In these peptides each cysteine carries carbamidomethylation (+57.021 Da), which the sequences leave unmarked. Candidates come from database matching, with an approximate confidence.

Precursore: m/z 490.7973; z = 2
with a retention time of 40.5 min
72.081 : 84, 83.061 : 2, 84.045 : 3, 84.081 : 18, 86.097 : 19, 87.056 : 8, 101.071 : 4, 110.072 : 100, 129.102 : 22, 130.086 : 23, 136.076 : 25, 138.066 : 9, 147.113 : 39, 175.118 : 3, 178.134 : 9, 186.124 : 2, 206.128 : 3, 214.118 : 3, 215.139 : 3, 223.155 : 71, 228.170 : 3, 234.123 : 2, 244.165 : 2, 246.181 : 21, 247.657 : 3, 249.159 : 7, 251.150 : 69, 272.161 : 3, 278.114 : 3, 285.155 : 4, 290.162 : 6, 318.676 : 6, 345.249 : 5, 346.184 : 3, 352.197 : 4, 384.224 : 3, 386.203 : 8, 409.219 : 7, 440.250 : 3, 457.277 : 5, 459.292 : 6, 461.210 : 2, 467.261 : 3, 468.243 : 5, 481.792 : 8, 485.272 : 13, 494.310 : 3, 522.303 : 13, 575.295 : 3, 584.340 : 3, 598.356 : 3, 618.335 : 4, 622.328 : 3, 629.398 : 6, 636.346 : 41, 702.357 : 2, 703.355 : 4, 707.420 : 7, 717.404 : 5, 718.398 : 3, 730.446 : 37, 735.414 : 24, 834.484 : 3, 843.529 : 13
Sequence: HLTGINVVK
Confidence in the match: confident, 99%
Alternatives: n/a
Share of listed intensity explained: 84%; Backbone bonds with an ion: 8 of 8; Neutral mass: 979.580 Da
Ions assigned: {"72.081": "imm(V)", "84.081": "imm(K-17)", "86.097": "imm(L/I)", "87.056": "imm(N)", "110.072": "imm(H)", "129.102": "y1-18", "130.086": "y1-17", "147.113": "y1", "186.124": "int NV-28", "214.118": "int NV", "215.139": "int LT", "223.155": "a2", "228.170": "y2-18", "246.181": "y2", "251.150": "b2", "272.161": "int LTG", "285.155": "int GIN", "318.676": "b6(2+)", "345.249": "y3", "352.197": "b3", "384.224": "int GINV", "386.203": "int TGIN", "409.219": "b4", "459.292": "y4", "481.792": "p-18(2+)", "494.310": "a5", "522.303": "b5", "618.335": "b6-18", "629.398": "y6", "636.346": "b6", "707.420": "a7", "717.404": "b7-18", "730.446": "y7", "735.414": "b7", "834.484": "b8", "843.529": "y8"}

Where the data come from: Sample source (organism): Segatella baroniae B14. Experimental condition: strain: B14; material: cells; medium: M2-B. The sample was digested using trypsin. Fragmentation: HCD; instrument: Q Exactive HF.